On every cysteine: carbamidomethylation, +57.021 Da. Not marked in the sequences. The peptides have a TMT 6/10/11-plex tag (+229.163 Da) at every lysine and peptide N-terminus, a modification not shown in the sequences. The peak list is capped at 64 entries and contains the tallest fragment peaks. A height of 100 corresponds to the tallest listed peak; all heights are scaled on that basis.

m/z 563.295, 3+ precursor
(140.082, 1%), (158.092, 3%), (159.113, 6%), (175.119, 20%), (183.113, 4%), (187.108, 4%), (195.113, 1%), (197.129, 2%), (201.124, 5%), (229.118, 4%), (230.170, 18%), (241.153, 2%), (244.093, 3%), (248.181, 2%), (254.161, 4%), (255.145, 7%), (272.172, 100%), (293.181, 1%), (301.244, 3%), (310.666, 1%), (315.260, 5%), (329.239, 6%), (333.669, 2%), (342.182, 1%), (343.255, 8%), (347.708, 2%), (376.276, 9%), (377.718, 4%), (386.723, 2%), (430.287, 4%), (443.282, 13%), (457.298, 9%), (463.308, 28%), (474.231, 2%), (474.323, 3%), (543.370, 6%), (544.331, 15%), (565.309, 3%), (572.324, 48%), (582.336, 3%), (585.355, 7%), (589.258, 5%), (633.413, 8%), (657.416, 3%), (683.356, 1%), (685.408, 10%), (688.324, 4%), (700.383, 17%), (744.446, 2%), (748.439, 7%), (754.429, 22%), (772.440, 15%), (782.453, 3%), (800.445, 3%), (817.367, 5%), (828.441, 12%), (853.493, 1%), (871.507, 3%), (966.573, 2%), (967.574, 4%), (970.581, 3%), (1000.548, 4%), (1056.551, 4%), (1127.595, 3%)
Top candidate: VNEISVEVDSDPR (near certain, 99%)
PTMs: only the fixed ones; Monoisotopic mass: 1686.8627 Da; Explained intensity: 66%; Backbone bonds with an ion: 11 of 12; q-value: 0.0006; Organism: Homo sapiens; Measured neutral mass: 1686.863 Da; Order not shown by the fragments: S10-D11
Peak labels:
(140.082, 1%) (unknown), (158.092, 3%) (y1-NH3), (159.113, 6%) (internal SV-CO), (175.119, 20%) (y1), (183.113, 4%) (internal IS-H2O), (187.108, 4%) (internal SV), (195.113, 1%) (unknown), (197.129, 2%) (unknown), (201.124, 5%) (internal IS), (229.118, 4%) (internal VE), (230.170, 18%) (whole tag), (241.153, 2%) (unknown), (244.093, 3%) (internal NE), (248.181, 2%) (unknown), (254.161, 4%) (y2-H2O), (255.145, 7%) (y2-NH3), (272.172, 100%) (y2), (293.181, 1%) (unknown), (301.244, 3%) (a1), (310.666, 1%) (unknown), (315.260, 5%) (unknown), (329.239, 6%) (b1), (333.669, 2%) (unknown), (342.182, 1%) (unknown), (343.255, 8%) (unknown), (347.708, 2%) (unknown), (376.276, 9%) (unknown), (377.718, 4%) (unknown), (386.723, 2%) (unknown), (430.287, 4%) (unknown), (443.282, 13%) (b2), (457.298, 9%) (unknown), (463.308, 28%) (unknown), (474.231, 2%) (y4), (474.323, 3%) (unknown), (543.370, 6%) (unknown), (544.331, 15%) (a3), (565.309, 3%) (unknown), (572.324, 48%) (b3), (582.336, 3%) (unknown), (585.355, 7%) (unknown), (589.258, 5%) (y5), (633.413, 8%) (unknown), (657.416, 3%) (a4), (683.356, 1%) (unknown), (685.408, 10%) (b4), (688.324, 4%) (y6), (700.383, 17%) (unknown), (744.446, 2%) (a5), (748.439, 7%) (unknown), (754.429, 22%) (b5-H2O), (772.440, 15%) (b5), (782.453, 3%) (unknown), (800.445, 3%) (unknown), (817.367, 5%) (y7), (828.441, 12%) (unknown), (853.493, 1%) (b6-H2O), (871.507, 3%) (b6), (966.573, 2%) (unknown), (967.574, 4%) (unknown), (970.581, 3%) (unknown), (1000.548, 4%) (b7), (1056.551, 4%) (unknown), (1127.595, 3%) (unknown)

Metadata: organism=Homo sapiens. Enzyme used for proteolysis: trypsin. MS instrument: Q Exactive | fragmentation: HCD.